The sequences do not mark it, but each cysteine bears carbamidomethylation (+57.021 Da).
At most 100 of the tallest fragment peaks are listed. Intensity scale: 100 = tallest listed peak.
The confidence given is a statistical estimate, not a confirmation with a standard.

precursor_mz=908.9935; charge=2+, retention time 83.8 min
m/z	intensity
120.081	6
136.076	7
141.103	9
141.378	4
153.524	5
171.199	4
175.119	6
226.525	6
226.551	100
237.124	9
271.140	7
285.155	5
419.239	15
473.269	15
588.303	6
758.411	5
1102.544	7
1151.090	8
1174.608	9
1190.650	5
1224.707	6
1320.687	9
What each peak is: 120.081 F immonium; 271.140 b(3); 473.269 y(5); 588.303 y(6); 758.411 y(8); 1320.687 y(14)
What it could be:
#1 VGNLLFASGSLGIDPATGK: probable
PTMs: none
Formula: C81H133N21O26
Order not shown by the fragments: V1-N3, F6-L11, G12-I13, P15-K19

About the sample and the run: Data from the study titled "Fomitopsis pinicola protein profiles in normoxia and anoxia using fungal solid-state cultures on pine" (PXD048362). The material is from Fomitopsis pinicola. Proteolytic enzyme: trypsin. Instrument | Orbitrap Exploris 480.